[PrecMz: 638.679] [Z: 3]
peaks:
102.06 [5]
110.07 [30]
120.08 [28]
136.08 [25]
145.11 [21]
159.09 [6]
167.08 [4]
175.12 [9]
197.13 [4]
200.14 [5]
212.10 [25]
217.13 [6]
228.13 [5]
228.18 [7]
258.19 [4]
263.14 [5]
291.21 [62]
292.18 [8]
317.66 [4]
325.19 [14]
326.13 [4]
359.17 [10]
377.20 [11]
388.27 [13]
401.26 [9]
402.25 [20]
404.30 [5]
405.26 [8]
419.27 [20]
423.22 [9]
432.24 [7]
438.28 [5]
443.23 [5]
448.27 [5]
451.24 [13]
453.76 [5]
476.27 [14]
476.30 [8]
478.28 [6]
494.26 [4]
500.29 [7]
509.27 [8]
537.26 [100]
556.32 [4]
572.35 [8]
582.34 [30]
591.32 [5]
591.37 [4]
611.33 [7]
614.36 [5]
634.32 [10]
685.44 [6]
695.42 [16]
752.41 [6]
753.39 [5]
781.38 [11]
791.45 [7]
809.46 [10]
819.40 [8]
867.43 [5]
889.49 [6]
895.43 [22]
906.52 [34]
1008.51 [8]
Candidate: (itraq4)-FMNPFNLPNLYQK(itraq4) [high]
PTMs: an iTRAQ 4-plex tag on the N-terminus and an iTRAQ 4-plex tag on K13
Elemental formula: C85[13C]6H136N20[15N]2O21S
Monoisotopic mass: 1913.0113 Da
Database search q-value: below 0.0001
Protein match: Stress-induced-phosphoprotein 1 (Stip1, Q60864)
Position in protein: 124-136
Identified fragments: [(291.21, "y1"), (419.27, "y2"), (582.34, "y3"), (695.42, "y4"), (809.46, "y5"), (906.52, "y6"), (453.76, "y6 2+"), (292.18, "b1"), (423.22, "b2"), (537.26, "b3"), (634.32, "b4"), (781.38, "b5"), (895.43, "b6"), (1008.51, "b7"), (401.26, "y2-H2O"), (402.25, "y2-NH3"), (889.49, "y6-NH3"), (509.27, "a3"), (753.39, "a5"), (867.43, "a6"), (200.14, "internal-NL-CO"), (212.10, "internal-NP"), (228.13, "internal-NL"), (325.19, "internal-NLP"), (359.17, "internal-NPF"), (120.08, "Imm-F"), (136.08, "Imm-Y"), (145.11, "tag ion")]

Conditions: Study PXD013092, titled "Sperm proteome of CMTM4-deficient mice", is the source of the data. Species: Mus musculus. Sample conditions: material: sperm; itraq mix: Cmtm4 knockout and wild type. The proteins underwent trypsin digestion. For these measurements the instrument was Q Exactive.